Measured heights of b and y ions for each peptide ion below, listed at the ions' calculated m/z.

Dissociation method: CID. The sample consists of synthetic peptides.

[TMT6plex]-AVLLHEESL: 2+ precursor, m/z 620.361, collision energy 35
* (219.134, 10) y2
* (301.207, 10) b1
* (382.255, 250) b5^2
* (400.276, 40) b2
* (446.776, 509) b6^2
* (477.219, 20) y4
* (511.298, 999) b7^2
* (513.360, 160) b3
* (554.814, 719) b8^2
* (614.278, 20) y5
* (626.444, 290) b4
* (727.362, 20) y6
* (763.503, 170) b5
* (892.545, 50) b6

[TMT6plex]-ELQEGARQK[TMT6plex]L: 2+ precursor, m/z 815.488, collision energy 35
* (359.213, 340) b1
* (451.293, 180) y6^2
* (472.297, 220) b2
* (489.360, 140) y2
* (507.283, 40) b7^2
* (515.814, 30) y7^2
* (571.312, 60) b8^2
* (579.843, 50) y8^2
* (600.355, 380) b3
* (617.418, 210) y3
* (636.385, 529) y9^2
* (729.398, 999) b4
* (749.941, 809) b9^2
* (773.519, 80) y4
* (786.419, 280) b5
* (844.557, 50) y5
* (857.457, 100) b6
* (901.578, 729) y6
* (1013.558, 240) b7
* (1030.621, 200) y7
* (1141.616, 160) b8
* (1158.679, 210) y8
* (1271.763, 220) y9

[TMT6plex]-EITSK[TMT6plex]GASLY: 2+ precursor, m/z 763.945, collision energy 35
* (359.213, 200) b1
* (472.297, 100) b2
* (509.321, 200) b5^2
* (537.832, 160) b6^2
* (573.345, 490) b3
* (584.842, 10) y9^2
* (616.866, 999) b8^2
* (660.377, 60) b4
* (673.408, 929) b9^2
* (867.514, 60) y6
* (954.546, 180) y7
* (1017.634, 40) b5
* (1055.593, 200) y8
* (1074.656, 20) b6
* (1145.693, 20) b7
* (1168.677, 160) y9

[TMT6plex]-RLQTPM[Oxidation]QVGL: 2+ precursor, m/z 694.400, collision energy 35
* (288.192, 20) y3
* (386.271, 70) b1
* (416.250, 20) y4
* (486.779, 40) b6^2
* (499.355, 30) b2
* (550.808, 529) b7^2
* (563.286, 40) y5
* (600.342, 999) b8^2
* (627.414, 240) b3
* (628.853, 649) b9^2
* (660.339, 200) y6
* (728.462, 270) b4
* (761.386, 80) y7
* (972.550, 30) b6
* (1002.529, 20) y9
* (1100.608, 40) b7
* (1199.677, 10) b8

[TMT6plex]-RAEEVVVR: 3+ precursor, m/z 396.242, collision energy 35
* (175.119, 380) y1
* (187.132, 30) y3^2
* (193.639, 80) b1^2
* (229.158, 40) b2^2
* (236.666, 20) y4^2
* (274.187, 160) y2
* (293.679, 290) b3^2
* (301.187, 30) y5^2
* (358.200, 400) b4^2
* (365.708, 90) y6^2
* (373.256, 480) y3
* (386.271, 220) b1
* (401.227, 10) y7^2
* (407.735, 270) b5^2
* (457.308, 999) b2
* (472.324, 350) y4
* (506.803, 440) b7^2
* (586.351, 40) b3
* (601.367, 150) y5
* (730.409, 20) y6
* (801.446, 20) y7
* (814.462, 50) b5
* (913.530, 70) b6

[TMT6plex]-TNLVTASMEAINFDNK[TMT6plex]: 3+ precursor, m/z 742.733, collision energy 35
* (376.276, 204) y1
* (433.732, 68) y5^2
* (445.261, 23) b2
* (490.319, 454) y2
* (525.793, 45) y7^2
* (558.345, 91) b3
* (590.314, 23) y8^2
* (605.346, 750) y3
* (655.834, 23) y9^2
* (657.413, 431) b4
* (699.350, 45) y10^2
* (752.414, 454) y4
* (758.461, 91) b5
* (829.498, 341) b6
* (866.457, 999) y5
* (916.530, 250) b7
* (979.541, 204) y6
* (1047.571, 91) b8
* (1050.578, 68) y7
* (1176.613, 114) b9
* (1179.621, 23) y8
* (1247.650, 204) b10
* (1360.734, 114) b11